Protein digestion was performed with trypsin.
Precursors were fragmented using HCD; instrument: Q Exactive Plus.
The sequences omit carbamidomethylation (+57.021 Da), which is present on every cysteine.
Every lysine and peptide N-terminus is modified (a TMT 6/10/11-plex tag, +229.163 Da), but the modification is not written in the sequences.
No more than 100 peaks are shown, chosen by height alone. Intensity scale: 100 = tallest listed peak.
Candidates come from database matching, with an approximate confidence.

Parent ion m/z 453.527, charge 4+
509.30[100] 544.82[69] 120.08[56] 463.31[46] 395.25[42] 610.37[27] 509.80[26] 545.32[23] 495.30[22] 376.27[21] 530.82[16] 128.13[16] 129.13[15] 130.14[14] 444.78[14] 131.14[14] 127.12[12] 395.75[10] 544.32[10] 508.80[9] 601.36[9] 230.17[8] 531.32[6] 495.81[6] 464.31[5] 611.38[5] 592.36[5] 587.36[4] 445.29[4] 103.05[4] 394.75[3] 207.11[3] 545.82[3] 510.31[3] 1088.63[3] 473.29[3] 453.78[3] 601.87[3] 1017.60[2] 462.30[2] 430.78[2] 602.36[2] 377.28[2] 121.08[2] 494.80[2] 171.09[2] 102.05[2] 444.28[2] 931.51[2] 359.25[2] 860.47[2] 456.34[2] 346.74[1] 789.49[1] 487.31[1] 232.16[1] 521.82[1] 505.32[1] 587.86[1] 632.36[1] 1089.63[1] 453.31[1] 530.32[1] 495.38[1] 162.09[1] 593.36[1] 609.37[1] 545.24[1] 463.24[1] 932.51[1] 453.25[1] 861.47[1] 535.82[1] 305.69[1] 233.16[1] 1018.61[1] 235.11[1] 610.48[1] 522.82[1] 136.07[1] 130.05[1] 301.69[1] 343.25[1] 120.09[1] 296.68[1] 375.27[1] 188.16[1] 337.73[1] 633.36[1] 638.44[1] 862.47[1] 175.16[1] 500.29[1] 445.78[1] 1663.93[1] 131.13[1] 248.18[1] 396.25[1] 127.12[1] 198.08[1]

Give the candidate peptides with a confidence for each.
KSDVEAIFSK, 0.99

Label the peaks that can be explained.
* 102.05 = imm(E)
* 120.08 = imm(F)
* 121.08 = imm(F) iso1
* 127.12 = tag reporter
* 128.13 = tag reporter
* 129.13 = tag reporter
* 130.14 = tag reporter
* 131.14 = tag reporter
* 207.11 = int(FS-CO)
* 230.17 = whole tag
* 232.16 = y2++
* 235.11 = int(FS)
* 296.68 = y3-H2O++
* 305.69 = y3++
* 337.73 = b2++
* 359.25 = y1-NH3
* 376.27 = y1
* 377.28 = y1 iso1
* 395.25 = b3++
* 395.75 = b3++ iso1
* 396.25 = b3++ iso2
* 444.78 = b4++
* 445.29 = b4++ iso1
* 463.31 = y2
* 464.31 = y2 iso1
* 500.29 = b5-H2O++
* 509.30 = b5++
* 509.80 = b5++ iso1
* 510.31 = b5++ iso2
* 535.82 = b6-H2O++
* 544.82 = b6++
* 545.32 = b6++ iso1
* 545.82 = b6++ iso2
* 592.36 = y3-H2O
* 593.36 = y3-H2O iso1
* 601.36 = b7++
* 601.87 = b7++ iso1
* 602.36 = b7++ iso2
* 610.37 = y3
* 611.38 = y3 iso1
* 789.49 = b3
* 1017.60 = b5
* 1018.61 = b5 iso1
* 1088.63 = b6
* 1089.63 = b6 iso1

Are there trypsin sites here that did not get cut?
Uncut after K1; total 1.

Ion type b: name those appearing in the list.
b2, b3, b4, b5, b6 and b7.